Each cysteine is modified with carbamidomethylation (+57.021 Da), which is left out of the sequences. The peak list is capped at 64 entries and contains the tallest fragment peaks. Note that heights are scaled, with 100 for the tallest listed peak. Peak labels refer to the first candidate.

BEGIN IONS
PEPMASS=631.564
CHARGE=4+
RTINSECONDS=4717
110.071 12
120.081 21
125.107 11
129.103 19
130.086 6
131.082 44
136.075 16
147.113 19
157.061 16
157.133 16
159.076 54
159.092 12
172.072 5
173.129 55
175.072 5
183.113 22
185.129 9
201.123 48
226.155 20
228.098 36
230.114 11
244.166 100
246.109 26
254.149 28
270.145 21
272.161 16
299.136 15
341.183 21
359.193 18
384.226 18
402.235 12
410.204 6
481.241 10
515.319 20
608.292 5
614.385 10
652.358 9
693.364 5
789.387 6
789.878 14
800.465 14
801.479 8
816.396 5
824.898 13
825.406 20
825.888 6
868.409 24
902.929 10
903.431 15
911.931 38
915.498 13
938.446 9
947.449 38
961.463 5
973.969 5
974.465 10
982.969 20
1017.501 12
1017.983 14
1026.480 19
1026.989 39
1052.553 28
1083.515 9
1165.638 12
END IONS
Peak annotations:
147.113  y1 +K
244.166  y2 +P
402.235  y4 +GT
515.319  y5 +L
614.385  y6 +V
800.465  y7 +W
915.498  y8 +D
1052.553  y9 +H
1165.638  y10 +I
789.387  y13^2 +CDH
824.898  y14^2 +A
868.409  y15^2 +S
911.931  y16^2 +S
608.292  y16^3
947.449  y17^2 +A
982.969  y18^2 +A
1026.480  y19^2 +S
201.123  b2 +LS
359.193  b4 +SA
129.103  y1-18
130.086  y1-17
226.155  y2-18
384.226  y4-18
902.929  y16-18^2
938.446  y17-18^2
973.969  y18-18^2
183.113  b2-18
270.145  b3-18
341.183  b4-18
173.129  a2
131.082  int SA-28
157.061  int SS-18
157.133  int AL-28
159.076  int SA
175.072  int SS
185.129  int AL
228.098  int SSA-18
230.114  int SAA
246.109  int SSA
254.149  int SAL-18
272.161  int SAL
110.071  imm(H)
159.092  imm(W)
825.406  y14^2 M+1
903.431  y16-18^2 M+1
974.465  y18-18^2 M+1
1026.989  y19^2 M+1
Peptide call: LSSALSAASSACDHIHDWVLGTPK, probability 99%
Modifications: only the fixed ones; Calculated monoisotopic mass: 2522.2224 Da; Matched intensity: 86%; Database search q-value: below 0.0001; Protein's organism: Solanum lycopersicum; Precursor neutral mass: 2522.227 Da; Stretches of unproven order: L1-S2, S3-A4, C12-H14, G21-T22

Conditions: The origin of the sample is Solanum lycopersicum. Recorded for this sample: strain: Micro-Tom; material: stamens from 10 mm floral buds. The proteins had been digested by trypsin. Which instrument? Q Exactive.